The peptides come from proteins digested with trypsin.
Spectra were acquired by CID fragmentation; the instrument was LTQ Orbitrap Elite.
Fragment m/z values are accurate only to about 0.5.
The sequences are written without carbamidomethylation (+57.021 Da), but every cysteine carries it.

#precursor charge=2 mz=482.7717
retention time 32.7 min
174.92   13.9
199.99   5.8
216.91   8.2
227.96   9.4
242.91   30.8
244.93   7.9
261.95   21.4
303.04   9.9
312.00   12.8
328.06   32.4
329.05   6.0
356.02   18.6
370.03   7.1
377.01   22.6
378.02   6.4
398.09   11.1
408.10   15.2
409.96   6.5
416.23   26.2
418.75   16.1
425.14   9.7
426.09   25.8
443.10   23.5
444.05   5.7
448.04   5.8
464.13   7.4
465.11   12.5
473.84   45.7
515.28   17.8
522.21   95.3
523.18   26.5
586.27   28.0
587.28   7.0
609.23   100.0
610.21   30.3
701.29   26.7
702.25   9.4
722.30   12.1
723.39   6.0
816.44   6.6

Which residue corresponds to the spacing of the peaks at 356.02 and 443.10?
The match is serine (S): gap 87.08, residue mass 87.03.

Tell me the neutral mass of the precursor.
963.529 Da. Working: subtract the proton mass 1.00728 from the m/z, then multiply by 2.

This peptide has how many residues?
It has 9 residues.

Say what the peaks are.
* 174.92 = y_1
* 242.91 = b_3
* 312.00 = y_2
* 356.02 = b_4
* 408.10 = y_3-NH3
* 418.75 = y_7++
* 425.14 = y_3
* 426.09 = b_5-NH3
* 443.10 = b_5
* 444.05 = b_5 isotope
* 473.84 = prec-H2O++
* 522.21 = y_4
* 609.23 = y_5
* 610.21 = y_5 isotope
* 722.30 = y_6
* 723.39 = y_6 isotope

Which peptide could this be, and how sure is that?
GANLSPLHR
Confidence in the match: 0.99

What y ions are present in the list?
y1, y2, y3, y4, y5, y6 and y7.

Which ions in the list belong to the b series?
b3, b4 and b5.